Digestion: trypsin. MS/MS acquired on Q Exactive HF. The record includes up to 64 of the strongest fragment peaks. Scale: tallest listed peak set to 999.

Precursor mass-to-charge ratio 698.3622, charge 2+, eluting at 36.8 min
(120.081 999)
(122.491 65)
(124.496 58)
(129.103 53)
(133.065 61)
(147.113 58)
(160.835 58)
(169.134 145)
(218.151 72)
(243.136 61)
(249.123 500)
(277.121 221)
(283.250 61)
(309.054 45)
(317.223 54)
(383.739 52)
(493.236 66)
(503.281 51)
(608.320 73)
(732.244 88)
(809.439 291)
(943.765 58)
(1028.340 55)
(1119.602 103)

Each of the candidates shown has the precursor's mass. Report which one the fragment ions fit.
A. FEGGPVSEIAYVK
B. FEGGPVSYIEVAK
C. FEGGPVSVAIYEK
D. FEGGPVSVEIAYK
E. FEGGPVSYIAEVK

B, i.e. FEGGPVSYIEVAK. Matching the b and y ions to the spectrum gives 5 for A, 7 for B, 5 for C, 5 for D and 5 for E.

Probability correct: 0.99
Marked peaks: {"147.113": "y1", "218.151": "y2", "317.223": "y3", "809.439": "y7", "503.281": "y9 2+", "1119.602": "y11", "277.121": "b2", "129.103": "y1-H2O", "249.123": "a2", "243.136": "internal-IE", "120.081": "imm. F"}